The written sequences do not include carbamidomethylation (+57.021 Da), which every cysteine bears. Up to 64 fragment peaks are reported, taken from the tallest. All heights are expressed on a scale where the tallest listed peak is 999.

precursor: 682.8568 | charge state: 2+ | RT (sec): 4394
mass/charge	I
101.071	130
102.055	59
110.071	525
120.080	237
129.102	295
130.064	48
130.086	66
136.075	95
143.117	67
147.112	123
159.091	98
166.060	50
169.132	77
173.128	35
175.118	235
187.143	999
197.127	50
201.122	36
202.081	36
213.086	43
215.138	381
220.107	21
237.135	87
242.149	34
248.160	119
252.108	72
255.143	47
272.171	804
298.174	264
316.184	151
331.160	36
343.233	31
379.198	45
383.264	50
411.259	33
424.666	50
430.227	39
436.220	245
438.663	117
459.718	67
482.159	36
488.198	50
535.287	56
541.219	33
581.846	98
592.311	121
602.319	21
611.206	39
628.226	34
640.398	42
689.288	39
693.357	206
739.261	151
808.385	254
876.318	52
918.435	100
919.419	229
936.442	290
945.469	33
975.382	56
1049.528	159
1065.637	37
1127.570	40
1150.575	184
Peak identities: 147.11 -> y1 | 248.16 -> y2 | 379.20 -> y3 | 436.22 -> y4 | 535.29 -> y5 | 592.31 -> y6 | 693.36 -> y7 | 808.39 -> y8 | 936.44 -> y9 | 1049.53 -> y10 | 1150.58 -> y11 | 215.14 -> b2 | 316.18 -> b3 | 129.10 -> y1-H2O | 130.09 -> y1-NH3 | 918.44 -> y9-H2O | 919.42 -> y9-NH3 | 459.72 -> y9-H2O^2 | 197.13 -> b2-H2O | 298.17 -> b3-H2O | 411.26 -> b4-H2O | 187.14 -> a2 | 242.15 -> IQ internal | 101.07 -> Imm-Q
Proposed peptides:
1) TLTIQDTGVGMTK [99%]
PTMs: none | Calculated monoisotopic mass: 1363.7017 Da | Bonds covered: 11 of 12 | Protein: TRAP1 (MEDL_12079, A0A8S3QNR0) | Organism: Mytilus edulis | Neutral mass: 1363.699 Da

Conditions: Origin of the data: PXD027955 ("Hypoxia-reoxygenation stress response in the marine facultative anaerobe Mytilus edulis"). Sample organism: Mytilus edulis. Sample conditions: material: digestive gland mitochondria; extract: phosphoprotein enrichment; treatment: hypoxia-reoxygenation (10 min anoxia, 15 min reoxygenation). The digest was prepared with trypsin. Source instrument: Q Exactive.